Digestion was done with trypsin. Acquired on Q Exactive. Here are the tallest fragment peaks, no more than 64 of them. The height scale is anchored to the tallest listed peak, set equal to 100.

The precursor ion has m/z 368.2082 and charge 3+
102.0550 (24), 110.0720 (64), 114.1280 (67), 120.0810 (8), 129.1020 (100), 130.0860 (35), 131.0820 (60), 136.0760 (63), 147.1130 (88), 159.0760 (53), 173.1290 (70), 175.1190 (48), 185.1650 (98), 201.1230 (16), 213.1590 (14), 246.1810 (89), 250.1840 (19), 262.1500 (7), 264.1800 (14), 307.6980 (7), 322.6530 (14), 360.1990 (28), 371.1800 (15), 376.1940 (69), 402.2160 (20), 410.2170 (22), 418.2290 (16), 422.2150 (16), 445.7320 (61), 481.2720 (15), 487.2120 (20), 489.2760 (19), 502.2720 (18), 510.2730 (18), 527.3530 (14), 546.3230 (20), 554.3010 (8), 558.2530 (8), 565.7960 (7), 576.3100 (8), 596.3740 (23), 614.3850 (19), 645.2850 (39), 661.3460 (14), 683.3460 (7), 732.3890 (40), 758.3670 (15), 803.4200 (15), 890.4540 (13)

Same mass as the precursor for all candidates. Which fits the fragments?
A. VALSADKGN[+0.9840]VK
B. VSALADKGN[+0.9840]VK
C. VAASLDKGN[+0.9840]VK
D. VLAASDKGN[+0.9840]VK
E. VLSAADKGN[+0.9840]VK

Result: E, VLSAADKGN[+0.9840]VK. Matching the b and y ions to the spectrum gives 8 for A, 7 for B, 6 for C, 10 for D and 12 for E.

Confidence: confident
Annotation: 129.10 is y1-18 | 185.17 is a2 | 246.18 is y2 | 147.11 is y1 | 445.73 is y9^2 | 732.39 is y7 | 130.09 is y1-17 | 402.22 is y8^2 | 546.32 is y5 | 502.27 is y10^2 | 418.23 is y4 | 803.42 is y8 | 213.16 is b2 | 661.35 is y6 | 890.45 is y9